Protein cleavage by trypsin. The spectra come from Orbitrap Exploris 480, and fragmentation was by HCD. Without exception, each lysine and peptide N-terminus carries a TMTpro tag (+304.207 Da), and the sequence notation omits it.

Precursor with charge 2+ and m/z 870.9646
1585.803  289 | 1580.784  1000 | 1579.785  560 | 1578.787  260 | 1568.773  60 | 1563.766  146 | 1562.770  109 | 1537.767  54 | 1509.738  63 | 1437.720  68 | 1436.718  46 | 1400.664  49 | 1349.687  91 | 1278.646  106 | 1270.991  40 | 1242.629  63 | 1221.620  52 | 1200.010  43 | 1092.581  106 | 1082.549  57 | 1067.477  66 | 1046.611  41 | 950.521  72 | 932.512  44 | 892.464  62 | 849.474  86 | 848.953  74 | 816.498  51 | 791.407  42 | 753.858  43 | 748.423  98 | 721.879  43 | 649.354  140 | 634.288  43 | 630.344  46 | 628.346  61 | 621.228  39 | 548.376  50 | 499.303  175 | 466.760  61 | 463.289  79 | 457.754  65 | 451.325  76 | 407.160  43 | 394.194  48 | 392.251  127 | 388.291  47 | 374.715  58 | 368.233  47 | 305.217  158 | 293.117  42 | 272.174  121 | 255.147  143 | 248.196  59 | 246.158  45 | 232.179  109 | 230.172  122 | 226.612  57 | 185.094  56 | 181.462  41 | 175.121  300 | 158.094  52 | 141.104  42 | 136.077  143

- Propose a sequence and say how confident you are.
  SAGEVTTYENLPR, probability 99%

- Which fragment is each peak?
  y1 175.121, y2 272.174, y4 499.303, y5 628.346, y6 791.407, y7 892.464, y9 1092.581, y10 1221.620, y11 1278.646, y12 1349.687, b1 392.251, b2 463.289, b4 649.354, b5 748.423, b6 849.474, b7 950.521, b9 1242.629, y1-NH3 158.094, y2-NH3 255.147, y3-NH3 368.233, b7-H2O 932.512, YEN internal 407.160, imm(Y) 136.077, whole tag 305.217

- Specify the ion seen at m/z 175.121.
  The peak at m/z 175.121 is y1: the last residue (R), charge 1+.

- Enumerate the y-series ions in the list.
  y1, y2, y4, y5, y6, y7, y9, y10, y11 and y12.